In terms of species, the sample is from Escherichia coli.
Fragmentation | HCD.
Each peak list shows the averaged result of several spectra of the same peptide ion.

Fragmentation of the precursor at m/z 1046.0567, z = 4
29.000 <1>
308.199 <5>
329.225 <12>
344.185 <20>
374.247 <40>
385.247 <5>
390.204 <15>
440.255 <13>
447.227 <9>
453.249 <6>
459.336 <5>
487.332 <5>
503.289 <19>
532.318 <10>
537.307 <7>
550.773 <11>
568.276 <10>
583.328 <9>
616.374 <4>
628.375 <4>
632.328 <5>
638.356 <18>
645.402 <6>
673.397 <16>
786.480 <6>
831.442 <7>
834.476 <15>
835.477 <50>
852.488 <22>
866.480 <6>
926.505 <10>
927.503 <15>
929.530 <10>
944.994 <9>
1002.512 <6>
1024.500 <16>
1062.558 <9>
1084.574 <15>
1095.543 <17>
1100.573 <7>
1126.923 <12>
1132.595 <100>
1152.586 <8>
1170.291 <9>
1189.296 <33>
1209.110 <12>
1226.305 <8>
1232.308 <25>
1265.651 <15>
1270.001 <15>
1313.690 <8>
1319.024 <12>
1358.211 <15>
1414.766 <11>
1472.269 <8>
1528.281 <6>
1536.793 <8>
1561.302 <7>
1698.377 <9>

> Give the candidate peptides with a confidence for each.
- ILFLEGLPNLQDLGKLNIGEDVEEMLRSDLALELDGAK	confident

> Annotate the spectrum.
ion	m/z
b(3)	374.247
y(4)	390.204
int FLEG	447.227
int PNLQ	453.249
a(4)	459.336
b(4)	487.332
y(5)	503.289
int PNLQD	568.276
b(5)	616.374
y(6)	632.328
a(6)	645.402
b(6)	673.397
b(7)	786.480
y(9)	929.530
y(17)^2	944.994
y(18)^2	1002.512
y(20)^2	1095.543
y(31)^3	1132.595
y(32)^3	1170.291
y(33)^3	1189.296
y(22)^2	1209.110
y(34)^3	1232.308
y(23)^2	1265.651
y(35)^3	1270.001
y(36)^3	1319.024
y(25)^2	1358.211
y(26)^2	1414.766
y(27)^2	1472.269
y(31)^2	1698.377

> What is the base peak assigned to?
The ion y(31)^3 accounts for m/z 1132.595: the last 31 residues (PNLQDLGKLNIGEDVEEMLRSDLALELDGAK), charge 3+.

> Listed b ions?
b3, b4, b5, b6 and b7.